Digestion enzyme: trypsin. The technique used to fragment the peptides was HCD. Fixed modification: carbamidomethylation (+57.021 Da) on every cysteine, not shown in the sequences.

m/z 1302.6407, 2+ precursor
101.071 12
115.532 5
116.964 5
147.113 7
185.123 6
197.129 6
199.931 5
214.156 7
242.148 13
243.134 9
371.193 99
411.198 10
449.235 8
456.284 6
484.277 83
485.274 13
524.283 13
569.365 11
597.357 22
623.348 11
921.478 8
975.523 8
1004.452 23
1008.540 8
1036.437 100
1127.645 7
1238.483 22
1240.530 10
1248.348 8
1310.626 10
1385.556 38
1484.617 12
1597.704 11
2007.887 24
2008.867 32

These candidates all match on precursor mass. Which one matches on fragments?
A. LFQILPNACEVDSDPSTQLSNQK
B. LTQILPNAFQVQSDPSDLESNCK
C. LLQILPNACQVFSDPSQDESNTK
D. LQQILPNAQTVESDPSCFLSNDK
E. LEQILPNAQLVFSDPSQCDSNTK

LEQILPNAQLVFSDPSQCDSNTK, listed as E. Match counts for b and y ions: 1 for A, 3 for B, 2 for C, 3 for D and 13 for E.

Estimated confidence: 0.99
Peak labels:
mz,ion
101.071,imm(Q)
147.113,y1
242.148,QI internal
243.134,b2
371.193,b3
411.198,PNAQ internal
449.235,y4
484.277,b4
524.283,PNAQL internal
569.365,a5
597.357,b5
623.348,PNAQLV internal
1004.452,y18(2+)
1036.437,y9
1238.483,y11
1385.556,y12
1484.617,y13
1597.704,y14
2007.887,y18